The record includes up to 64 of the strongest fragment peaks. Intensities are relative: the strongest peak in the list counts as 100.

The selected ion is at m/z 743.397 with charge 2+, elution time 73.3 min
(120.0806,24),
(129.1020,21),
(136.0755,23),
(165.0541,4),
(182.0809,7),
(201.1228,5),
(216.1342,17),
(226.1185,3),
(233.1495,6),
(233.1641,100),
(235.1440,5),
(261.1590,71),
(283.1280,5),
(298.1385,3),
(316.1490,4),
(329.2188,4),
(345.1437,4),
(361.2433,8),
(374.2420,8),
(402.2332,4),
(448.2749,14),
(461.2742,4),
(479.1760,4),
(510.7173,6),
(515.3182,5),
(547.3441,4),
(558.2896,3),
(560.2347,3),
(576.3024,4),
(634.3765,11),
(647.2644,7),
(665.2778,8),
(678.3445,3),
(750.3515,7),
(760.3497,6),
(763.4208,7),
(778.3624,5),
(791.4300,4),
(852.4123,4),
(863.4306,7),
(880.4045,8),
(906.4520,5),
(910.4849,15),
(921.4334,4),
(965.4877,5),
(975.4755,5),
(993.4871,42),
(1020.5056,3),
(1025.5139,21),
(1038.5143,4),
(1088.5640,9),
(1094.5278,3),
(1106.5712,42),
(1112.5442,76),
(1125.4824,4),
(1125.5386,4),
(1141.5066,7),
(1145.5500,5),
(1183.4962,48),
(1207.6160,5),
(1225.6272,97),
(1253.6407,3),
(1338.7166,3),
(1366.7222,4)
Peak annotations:
F immonium: 120.0806
internal IS: 201.1228
internal SK: 216.1342
y2: 233.1495
a2: 233.1641
b2: 261.1590
internal ISD-18: 298.1385
internal ISD: 316.1490
internal SKI: 329.2188
y3: 361.2433
b3: 374.2420
internal SVSK: 402.2332
y4: 448.2749
b4: 461.2742
internal SDFE: 479.1760
y5: 547.3441
b5-18: 558.2896
b5: 576.3024
y6: 634.3765
y7: 763.4208
b7: 852.4123
y8: 910.4849
b8-18: 921.4334
b9-18: 1020.5056
y9: 1025.5139
b9: 1038.5143
y10-18: 1094.5278
y10: 1112.5442
b10: 1125.5386
y11-18: 1207.6160
y11: 1225.6272
b11: 1253.6407
y12: 1338.7166
b12: 1366.7222
Leading candidate: FIISDFESVSKIT (99%)
Modifications: none
Elemental formula: C69H108N14O22
Theoretical neutral mass: 1484.7763 Da
Protein: Endoplasmic reticulum aminopeptidase 1 (ERAP1, Q9NZ08)
Organism: Homo sapiens

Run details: Sample species: Homo sapiens. Experimental condition: strain: C8166; material: T cell line cells; treatment: uninfected; extract: HLA class I-bound peptides (W6/32 immunoprecipitation). Protease digestion: not performed. Instrument = Orbitrap Fusion Lumos.